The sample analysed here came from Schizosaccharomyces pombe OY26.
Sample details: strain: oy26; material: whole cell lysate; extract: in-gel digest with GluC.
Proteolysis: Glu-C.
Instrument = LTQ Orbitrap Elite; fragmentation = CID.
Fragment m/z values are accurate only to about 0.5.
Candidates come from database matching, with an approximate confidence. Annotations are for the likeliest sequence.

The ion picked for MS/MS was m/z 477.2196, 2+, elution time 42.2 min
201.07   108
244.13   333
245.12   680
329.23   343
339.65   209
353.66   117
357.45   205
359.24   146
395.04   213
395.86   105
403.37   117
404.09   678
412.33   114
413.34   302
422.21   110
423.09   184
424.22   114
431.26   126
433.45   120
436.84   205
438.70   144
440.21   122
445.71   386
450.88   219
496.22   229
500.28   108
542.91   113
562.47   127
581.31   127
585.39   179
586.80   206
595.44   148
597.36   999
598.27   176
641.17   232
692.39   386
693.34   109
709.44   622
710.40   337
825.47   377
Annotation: 244.13 is b3, 245.12 is y2, 359.24 is y3, 413.34 is y7++, 496.22 is y4, 595.44 is b6, 597.36 is y5, 598.27 is y5 iso1, 692.39 is b7-NH3 or y6-H2O, 709.44 is b7, 710.40 is y6, 825.47 is y7
Leading candidate: GADLTHNPE
Match probability: 0.99
Elemental formula: C39H60N12O16
Monoisotopic mass: 952.4250 Da
Precursor mass error: -0.4 ppm
Intensity explained: 48%
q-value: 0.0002
Protein: Lysine--tRNA ligase, cytoplasmic (krs1, Q9UUE6)
Position in protein: 330-338
Organism: Schizosaccharomyces pombe